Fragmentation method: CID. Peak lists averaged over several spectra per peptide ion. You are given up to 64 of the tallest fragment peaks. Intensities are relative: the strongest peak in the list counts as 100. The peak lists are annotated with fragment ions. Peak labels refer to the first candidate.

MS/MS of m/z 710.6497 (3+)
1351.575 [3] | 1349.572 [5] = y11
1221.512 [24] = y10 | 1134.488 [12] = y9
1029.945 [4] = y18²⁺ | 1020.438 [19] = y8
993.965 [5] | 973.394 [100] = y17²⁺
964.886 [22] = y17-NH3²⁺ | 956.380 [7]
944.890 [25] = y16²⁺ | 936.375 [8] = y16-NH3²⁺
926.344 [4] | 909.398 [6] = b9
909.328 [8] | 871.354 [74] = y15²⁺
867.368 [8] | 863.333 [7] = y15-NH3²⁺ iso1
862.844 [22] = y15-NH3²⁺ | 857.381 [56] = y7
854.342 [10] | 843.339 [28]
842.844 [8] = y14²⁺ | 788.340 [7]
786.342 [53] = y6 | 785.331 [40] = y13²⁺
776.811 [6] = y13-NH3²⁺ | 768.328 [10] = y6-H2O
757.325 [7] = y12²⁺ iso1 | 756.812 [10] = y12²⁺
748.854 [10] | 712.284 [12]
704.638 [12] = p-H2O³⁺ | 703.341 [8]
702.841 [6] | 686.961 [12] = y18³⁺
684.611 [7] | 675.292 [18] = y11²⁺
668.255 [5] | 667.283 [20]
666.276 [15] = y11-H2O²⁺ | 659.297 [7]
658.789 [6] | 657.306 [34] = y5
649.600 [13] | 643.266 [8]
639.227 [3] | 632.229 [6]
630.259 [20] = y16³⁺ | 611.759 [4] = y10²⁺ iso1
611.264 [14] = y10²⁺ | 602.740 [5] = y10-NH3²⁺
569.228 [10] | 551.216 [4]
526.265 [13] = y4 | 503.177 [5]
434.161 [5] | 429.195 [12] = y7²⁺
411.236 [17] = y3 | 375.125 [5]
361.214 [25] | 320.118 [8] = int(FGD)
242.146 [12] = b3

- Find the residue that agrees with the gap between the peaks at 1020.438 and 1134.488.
  Between the peaks lies a gap of 114.050, matching asparagine (N), for which the residue mass is 114.043.

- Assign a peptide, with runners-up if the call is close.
  ALGFGDGYQSNYAEMDHVR (very high)